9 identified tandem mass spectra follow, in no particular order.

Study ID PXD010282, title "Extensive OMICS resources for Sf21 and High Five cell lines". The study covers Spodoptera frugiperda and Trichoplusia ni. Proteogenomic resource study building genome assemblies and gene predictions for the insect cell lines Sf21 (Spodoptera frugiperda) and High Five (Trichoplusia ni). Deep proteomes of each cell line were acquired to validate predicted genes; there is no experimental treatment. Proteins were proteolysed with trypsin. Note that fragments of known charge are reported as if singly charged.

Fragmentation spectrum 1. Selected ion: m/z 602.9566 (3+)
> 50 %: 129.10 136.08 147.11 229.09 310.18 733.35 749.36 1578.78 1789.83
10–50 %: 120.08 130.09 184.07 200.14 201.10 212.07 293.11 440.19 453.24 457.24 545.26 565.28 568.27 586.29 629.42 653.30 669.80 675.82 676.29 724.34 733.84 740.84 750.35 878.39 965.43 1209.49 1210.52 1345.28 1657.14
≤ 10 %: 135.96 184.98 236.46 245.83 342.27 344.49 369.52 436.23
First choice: NNIKKDESEYEFYK
ID confidence: 99%
Explained intensity: 72%; Order not fixed by the main ion series: D6-E7
Identified fragments: 147.11 (y1+ +K), 310.18 (y2+ +Y), 457.24 (y3+ +F), 586.29 (y4+ +E), 749.36 (y5+ +Y), 878.39 (y6+ +E), 965.43 (y7+ +S), 1209.49 (y9+ +DE), 733.35 (y11++ +KK), 1578.78 (y12+ +I), 229.09 (b2+ +NN), 675.82 (b11++), 129.10 (y1-H2O+), 130.09 (y1-NH3+), 568.27 (y4-H2O+), 724.34 (y11-H2O++), 212.07 (b2-NH3+), 453.24 (b4-NH3+), 740.84 (b12-NH3++), 201.10 (a2+), 293.11 (int. EY), 440.19 (int. YEF), 120.08 (F immonium), 136.08 (Y immonium)

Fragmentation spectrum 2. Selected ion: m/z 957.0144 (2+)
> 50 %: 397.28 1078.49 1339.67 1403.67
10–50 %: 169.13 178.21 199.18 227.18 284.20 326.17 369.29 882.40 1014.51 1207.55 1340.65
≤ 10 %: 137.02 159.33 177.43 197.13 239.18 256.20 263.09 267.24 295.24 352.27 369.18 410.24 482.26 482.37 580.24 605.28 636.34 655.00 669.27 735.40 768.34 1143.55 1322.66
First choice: IILGIPVEPVNVM(ox)TGC(cam)GK
ID confidence: 90%
Explained intensity: 81%; From protein: Beta-galactosidase (LOC113504558, A0A7E5WQU6); Protein positions: 1932-1949; Order not fixed by the main ion series: L3-G4, P6-V7, P9-N11, M13-K18
Identified fragments: 669.27 (y6+), 768.34 (y7+ +V), 1078.49 (y10+ +PVN), 1207.55 (y11+ +E), 1403.67 (y13+ +PV), 227.18 (b2+ +II), 397.28 (b4+ +LG), 1014.51 (y10-CH4SO+), 1143.55 (y11-CH4SO+), 1339.67 (y13-CH4SO+), 199.18 (a2+), 369.29 (a4+), 169.13 (int. PV-CO), 197.13 (int. PV), 284.20 (int. ILG), 326.17 (int. PVE), 410.24 (int. PVNV), 636.34 (int. PVEPVN)

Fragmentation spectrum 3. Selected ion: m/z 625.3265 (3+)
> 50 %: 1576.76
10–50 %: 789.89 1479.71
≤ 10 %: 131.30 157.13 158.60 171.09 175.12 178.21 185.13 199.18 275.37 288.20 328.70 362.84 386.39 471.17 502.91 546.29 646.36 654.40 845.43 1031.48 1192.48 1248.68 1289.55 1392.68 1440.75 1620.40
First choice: ALIPSLEGRFEDEELR
ID confidence: 90%
Explained intensity: 77%; From protein: DNA-directed RNA polymerase II subunit RPB4 (LOC118268732, A0A2H1UZV5); Protein positions: 109-124; Order not fixed by the main ion series: A1-L2, L6-D12
Identified fragments: 175.12 (y1+ +R), 288.20 (y2+ +L), 546.29 (y4+ +EE), 1392.68 (y11+), 1479.71 (y12+ +S), 1576.76 (y13+ +P), 845.43 (y14++ +I), 185.13 (b2+ +AL), 157.13 (a2+)

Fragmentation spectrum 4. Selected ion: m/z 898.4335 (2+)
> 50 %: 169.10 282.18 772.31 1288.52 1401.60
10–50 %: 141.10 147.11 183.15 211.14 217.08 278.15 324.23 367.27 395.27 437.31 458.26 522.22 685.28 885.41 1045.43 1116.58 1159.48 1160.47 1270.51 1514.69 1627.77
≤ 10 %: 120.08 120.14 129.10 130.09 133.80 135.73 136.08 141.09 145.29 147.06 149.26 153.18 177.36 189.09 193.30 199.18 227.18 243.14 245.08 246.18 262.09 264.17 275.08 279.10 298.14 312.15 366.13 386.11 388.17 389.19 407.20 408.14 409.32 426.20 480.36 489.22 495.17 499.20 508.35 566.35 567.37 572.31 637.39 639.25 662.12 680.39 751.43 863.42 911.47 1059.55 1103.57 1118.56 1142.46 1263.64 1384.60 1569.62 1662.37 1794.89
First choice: APLLLENC(cam)LSYDEMK
ID confidence: 99%
Explained intensity: 86%; From protein: Uncharacterized protein LOC113495662 isoform X1 (LOC113495662, A0A7E5VPU9); Protein positions: 210-224; Order not fixed by the main ion series: A1-P2
Identified fragments: 147.11 (y1+ +K), 278.15 (y2+ +M), 407.20 (y3+ +E), 522.22 (y4+ +D), 685.28 (y5+ +Y), 772.31 (y6+ +S), 885.41 (y7+ +L), 1045.43 (y8+ +C(cam)), 1159.48 (y9+ +N), 1288.52 (y10+ +E), 1401.60 (y11+ +L), 1514.69 (y12+ +L), 1627.77 (y13+ +L), 169.10 (b2+ +AP), 282.18 (b3+ +L), 395.27 (b4+ +L), 508.35 (b5+ +L), 637.39 (b6+ +E), 751.43 (b7+ +N), 911.47 (b8+ +C(cam)), 129.10 (y1-H2O+), 130.09 (y1-NH3+), 389.19 (y3-H2O+), 1142.46 (y9-NH3+), 1270.51 (y10-H2O+), 264.17 (b3-H2O+), 141.10 (a2+), 367.27 (a4+), 480.36 (a5+), 183.15 (int. PL-CO), 199.18 (int. LL-CO), 211.14 (int. PL), 217.08 (int. DE-CO), 227.18 (int. LL), 243.14 (int. LE), 245.08 (int. DE), 275.08 (int. NC(cam)), 279.10 (int. YD), 324.23 (int. PLL), 366.13 (int. SYD), 388.17 (int. NC(cam)L), 408.14 (int. YDE), 437.31 (int. PLLL), 495.17 (int. SYDE), 566.35 (int. PLLLE), 136.08 (Y immonium)

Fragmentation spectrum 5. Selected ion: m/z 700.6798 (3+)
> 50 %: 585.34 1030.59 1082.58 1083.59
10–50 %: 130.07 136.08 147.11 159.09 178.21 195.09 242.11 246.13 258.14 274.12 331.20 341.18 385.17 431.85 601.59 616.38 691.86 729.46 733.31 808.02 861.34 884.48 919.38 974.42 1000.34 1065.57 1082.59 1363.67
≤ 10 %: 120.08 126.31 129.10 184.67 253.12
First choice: C(cam)LIGEC(cam)WVPTADLPNVQK
ID confidence: 90%
Explained intensity: 33%; From protein: V-type proton ATPase subunit a (LOC113500605, A0A7E5W9D6); Protein positions: 319-336; Order not fixed by the main ion series: C1-L2, I3-C6, P9-T10, A11-L13, P14-Q17
Identified fragments: 147.11 (y1+ +K), 585.34 (y5+), 884.48 (y8+ +ADL), 1082.59 (y10+ +PT), 274.12 (b2+ +C(cam)L), 733.31 (b6+), 919.38 (b7+ +W), 129.10 (y1-H2O+), 258.14 (y2-NH3+), 1065.57 (y10-NH3+), 246.13 (a2+), 385.17 (int. PTAD), 159.09 (W immonium)

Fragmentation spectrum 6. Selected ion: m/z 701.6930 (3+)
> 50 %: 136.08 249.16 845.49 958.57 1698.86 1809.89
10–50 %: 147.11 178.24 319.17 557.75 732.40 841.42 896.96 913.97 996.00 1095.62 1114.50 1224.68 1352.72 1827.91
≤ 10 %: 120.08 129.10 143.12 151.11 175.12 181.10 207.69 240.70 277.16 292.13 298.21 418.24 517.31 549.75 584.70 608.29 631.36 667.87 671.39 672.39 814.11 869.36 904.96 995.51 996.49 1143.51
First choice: IYQNTMQEHIITNVVSGR
ID confidence: 99%
Explained intensity: 73%; Order not fixed by the main ion series: N4-M6, S16-G17
Identified fragments: 175.12 (y1+ +R), 319.17 (y3+ +SG), 418.24 (y4+ +V), 517.31 (y5+ +V), 631.36 (y6+ +N), 732.40 (y7+ +T), 845.49 (y8+ +I), 958.57 (y9+ +I), 1095.62 (y10+ +H), 1224.68 (y11+ +E), 1352.72 (y12+ +Q), 1698.86 (y15+ +NTM), 913.97 (y16++ +Q), 995.51 (y17++ +Y), 277.16 (b2+ +IY), 667.87 (y12-H2O++), 841.42 (y15-NH3++), 1809.89 (y16-NH3+), 904.96 (y16-H2O++), 249.16 (a2+), 292.13 (int. YQ), 136.08 (Y immonium)

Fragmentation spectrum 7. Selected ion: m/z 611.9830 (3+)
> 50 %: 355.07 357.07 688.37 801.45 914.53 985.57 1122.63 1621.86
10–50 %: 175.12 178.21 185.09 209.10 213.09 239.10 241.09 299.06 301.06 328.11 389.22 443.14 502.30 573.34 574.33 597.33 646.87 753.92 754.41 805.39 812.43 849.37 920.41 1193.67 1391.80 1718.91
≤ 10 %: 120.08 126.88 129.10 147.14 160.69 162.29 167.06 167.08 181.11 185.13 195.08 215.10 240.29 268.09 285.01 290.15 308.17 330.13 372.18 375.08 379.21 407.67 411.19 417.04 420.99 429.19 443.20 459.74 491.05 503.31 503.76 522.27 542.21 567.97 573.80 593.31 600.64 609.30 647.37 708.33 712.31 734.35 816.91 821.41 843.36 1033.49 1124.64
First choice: DPDDVVAHALLDAIVDR
ID confidence: 99%
Explained intensity: 64%; From protein: Cell division cycle protein 16 homolog (LOC113493433, A0A7E5VG12); Protein positions: 539-555; Order not fixed by the main ion series: none
Identified fragments: 175.12 (y1+ +R), 290.15 (y2+ +D), 389.22 (y3+ +V), 502.30 (y4+ +I), 573.34 (y5+ +A), 688.37 (y6+ +D), 801.45 (y7+ +L), 914.53 (y8+ +L), 985.57 (y9+ +A), 1122.63 (y10+ +H), 1193.67 (y11+ +A), 597.33 (y11++), 646.87 (y12++ +V), 1391.80 (y13+ +V), 753.92 (y14++ +D), 1621.86 (y15+ +D), 1718.91 (y16+ +P), 213.09 (b2+ +DP), 328.11 (b3+ +D), 443.14 (b4+ +D), 542.21 (b5+ +V), 712.31 (b7+ +VA), 849.37 (b8+ +H), 920.41 (b9+ +A), 1033.49 (b10+ +L), 573.80 (b11++ +L), 372.18 (y3-NH3+), 195.08 (b2-H2O+), 821.41 (b16-H2O++), 185.09 (a2+), 181.11 (int. AH-CO), 185.13 (int. AL), 209.10 (int. AH), 215.10 (int. DV), 308.17 (int. VAH), 330.13 (int. DDV), 379.21 (int. VAHA)

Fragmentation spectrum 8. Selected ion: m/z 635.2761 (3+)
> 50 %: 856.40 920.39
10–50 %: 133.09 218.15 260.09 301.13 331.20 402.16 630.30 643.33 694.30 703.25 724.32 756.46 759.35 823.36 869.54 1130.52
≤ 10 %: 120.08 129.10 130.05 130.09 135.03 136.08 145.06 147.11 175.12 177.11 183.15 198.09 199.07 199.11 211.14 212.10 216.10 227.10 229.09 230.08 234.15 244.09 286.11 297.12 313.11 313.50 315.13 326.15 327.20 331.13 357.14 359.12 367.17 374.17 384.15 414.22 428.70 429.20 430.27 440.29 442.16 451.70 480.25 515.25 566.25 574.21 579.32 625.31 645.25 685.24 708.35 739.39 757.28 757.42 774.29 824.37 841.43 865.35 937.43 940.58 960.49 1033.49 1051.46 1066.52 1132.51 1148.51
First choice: (ac)-SSQDNEAPLPEGWEM(ox)R
ID confidence: 99%
Explained intensity: 39%; From protein: Peptidyl-prolyl cis-trans isomerase (LOC113499248, A0A7E5W5F6); Protein positions: 2-17; Order not fixed by the main ion series: S2-N5, P10-E11, G12-M15
Identified fragments: 175.12 (y1+ +R), 694.30 (y5+), 920.39 (y7+ +PE), 1033.49 (y8+ +L), 1130.52 (y9+ +P), 130.05 (b1+ +(ac)-S), 574.21 (b5+), 703.25 (b6+ +E), 774.29 (b7+ +A), 630.30 (y5-CH4SO+), 856.40 (y7-CH4SO+), 451.70 (y7-H2O++), 199.07 (b2-H2O+), 442.16 (b4-H2O+), 685.24 (b6-H2O+), 297.12 (int. NEA-H2O), 313.11 (int. SQD-H2O), 315.13 (int. NEA), 331.13 (int. SQD), 359.12 (int. DNE)

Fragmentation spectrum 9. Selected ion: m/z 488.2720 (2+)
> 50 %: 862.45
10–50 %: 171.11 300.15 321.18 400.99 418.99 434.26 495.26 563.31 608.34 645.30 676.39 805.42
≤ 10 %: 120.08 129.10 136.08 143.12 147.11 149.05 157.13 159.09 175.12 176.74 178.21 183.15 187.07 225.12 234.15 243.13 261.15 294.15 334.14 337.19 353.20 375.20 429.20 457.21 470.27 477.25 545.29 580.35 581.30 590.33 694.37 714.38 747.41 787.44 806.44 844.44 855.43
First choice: LGELELSSK
ID confidence: 99%
Explained intensity: 56%; From protein: Serine/threonine protein phosphatase 2A regulatory subunit (LOC113504892, A0A7E5WRC6); Protein positions: 444-452; Order not fixed by the main ion series: none
Identified fragments: 147.11 (y1+ +K), 234.15 (y2+ +S), 321.18 (y3+ +S), 434.26 (y4+ +L), 563.31 (y5+ +E), 676.39 (y6+ +L), 805.42 (y7+ +E), 862.45 (y8+ +G), 171.11 (b2+ +LG), 300.15 (b3+ +E), 129.10 (y1-H2O+), 545.29 (y5-H2O+), 844.44 (y8-H2O+), 143.12 (a2+), 187.07 (int. GE), 225.12 (int. EL-H2O), 243.13 (int. EL), 429.20 (int. GELE)